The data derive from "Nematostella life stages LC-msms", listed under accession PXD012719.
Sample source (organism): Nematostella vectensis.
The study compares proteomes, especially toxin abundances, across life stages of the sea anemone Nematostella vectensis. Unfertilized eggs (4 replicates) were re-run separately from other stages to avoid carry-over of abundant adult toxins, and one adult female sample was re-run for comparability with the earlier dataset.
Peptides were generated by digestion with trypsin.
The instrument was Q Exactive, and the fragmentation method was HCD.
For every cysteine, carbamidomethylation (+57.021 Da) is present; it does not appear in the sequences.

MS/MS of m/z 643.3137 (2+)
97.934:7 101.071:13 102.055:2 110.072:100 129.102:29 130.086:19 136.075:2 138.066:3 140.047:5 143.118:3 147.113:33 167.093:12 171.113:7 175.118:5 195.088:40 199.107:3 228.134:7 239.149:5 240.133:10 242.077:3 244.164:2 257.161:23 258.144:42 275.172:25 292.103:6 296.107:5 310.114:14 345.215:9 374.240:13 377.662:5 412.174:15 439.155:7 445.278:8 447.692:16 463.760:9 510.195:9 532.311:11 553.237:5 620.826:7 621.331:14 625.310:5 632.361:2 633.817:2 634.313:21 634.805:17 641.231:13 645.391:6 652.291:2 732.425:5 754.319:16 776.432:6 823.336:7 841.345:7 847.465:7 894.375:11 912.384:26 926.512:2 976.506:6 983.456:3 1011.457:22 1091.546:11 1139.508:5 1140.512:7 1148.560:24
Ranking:
- HGDEAMLSAVQK, near certain, 99%
Mods: none
Chemical formula: C53H88N16O19S
Monoisotopic mass: 1284.6132 Da
Intensity explained: 86%
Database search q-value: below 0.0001
Source protein: Aminopeptidase (NEMVEDRAFT_v1g240852, A7RUV9)
Location: 705-716
Measured neutral mass: 1284.613 Da
Residues the ladder does not order: none
Fragment matches: [(101.071, "imm. Q"), (102.055, "imm. E"), (110.072, "imm. H"), (129.102, "y1-H2O"), (130.086, "y1-NH3"), (143.118, "int AV-CO"), (147.113, "y1"), (167.093, "a2"), (171.113, "int AV"), (195.088, "b2"), (228.134, "int VQ"), (257.161, "y2-H2O"), (258.144, "y2-NH3"), (275.172, "y2"), (292.103, "b3-H2O"), (310.114, "b3"), (374.240, "y3"), (377.662, "b7(2+)"), (412.174, "b8-H2O(2+)"), (439.155, "b4"), (445.278, "y4"), (447.692, "b9-H2O(2+)"), (510.195, "b5"), (532.311, "y5"), (634.313, "p-H2O(2+)"), (634.805, "p-NH3(2+)"), (641.231, "b6"), (645.391, "y6"), (754.319, "b7"), (776.432, "y7"), (823.336, "b8-H2O"), (841.345, "b8"), (847.465, "y8"), (894.375, "b9-H2O"), (912.384, "b9"), (976.506, "y9"), (983.456, "a10"), (1011.457, "b10"), (1091.546, "y10"), (1139.508, "b11"), (1140.512, "b11 M+1"), (1148.560, "y11")]